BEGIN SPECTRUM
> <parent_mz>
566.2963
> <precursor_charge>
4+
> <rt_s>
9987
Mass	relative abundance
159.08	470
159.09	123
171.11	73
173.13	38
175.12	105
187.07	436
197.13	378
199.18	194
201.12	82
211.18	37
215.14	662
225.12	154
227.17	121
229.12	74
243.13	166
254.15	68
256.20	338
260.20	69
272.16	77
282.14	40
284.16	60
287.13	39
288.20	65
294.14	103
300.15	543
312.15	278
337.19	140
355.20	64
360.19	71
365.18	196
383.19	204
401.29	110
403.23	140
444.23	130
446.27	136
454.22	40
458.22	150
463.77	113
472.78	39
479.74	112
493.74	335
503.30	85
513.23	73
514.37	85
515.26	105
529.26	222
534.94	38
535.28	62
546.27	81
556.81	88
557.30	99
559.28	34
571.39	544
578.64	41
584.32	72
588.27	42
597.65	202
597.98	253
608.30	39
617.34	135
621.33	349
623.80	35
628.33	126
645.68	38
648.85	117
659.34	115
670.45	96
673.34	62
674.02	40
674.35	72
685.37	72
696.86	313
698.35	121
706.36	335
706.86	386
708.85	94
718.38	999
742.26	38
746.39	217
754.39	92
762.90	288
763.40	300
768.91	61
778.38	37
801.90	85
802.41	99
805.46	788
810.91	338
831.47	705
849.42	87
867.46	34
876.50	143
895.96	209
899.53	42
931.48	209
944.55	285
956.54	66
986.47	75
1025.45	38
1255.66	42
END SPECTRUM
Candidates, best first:
- ELSAAGIEVHGGQHAPYVWLK (confidence 0.99)
Modifications: none
Formula: C104H156N28O29
Calculated monoisotopic mass: 2261.1593 Da
Precursor mass error: -1.4 ppm
Share of listed intensity explained: 40%
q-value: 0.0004
Identified fragments:
m/z 805.46: y6
m/z 215.14: a2
m/z 300.15: internal-GIE
m/z 621.33: y17^3
m/z 810.91: y14^2
m/z 696.86: y12^2
m/z 312.15: b3-H2O
m/z 597.98: y16^3 iso1
m/z 529.26: b6
m/z 746.39: y13^2
m/z 931.48: y17^2
m/z 895.96: y16^2
m/z 383.19: b4-H2O
m/z 597.65: y16^3
m/z 243.13: b2
m/z 225.12: b2-H2O
m/z 876.50: y7
m/z 403.23: y6^2
m/z 446.27: y3
m/z 628.33: y11^2
m/z 159.09: imm W
m/z 802.41: y14-NH3^2
m/z 801.90: y14-H2O^2
m/z 546.27: internal-PYVW
m/z 272.16: internal-LSA
m/z 674.35: y19^3 iso1
m/z 360.19: internal-PYV
m/z 260.20: y2
m/z 254.15: internal-LSA-H2O
m/z 1255.66: y11
m/z 578.64: y15^3
m/z 282.14: internal-GIE-H2O
m/z 674.02: y19^3
m/z 454.22: b5-H2O
m/z 287.13: internal-SAAG
m/z 867.46: y15^2

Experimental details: Experimental condition: organism: Synechococcus; treatment: cyanophage infection. Protease for the digest: trypsin. Which instrument and fragmentation? Q Exactive and HCD.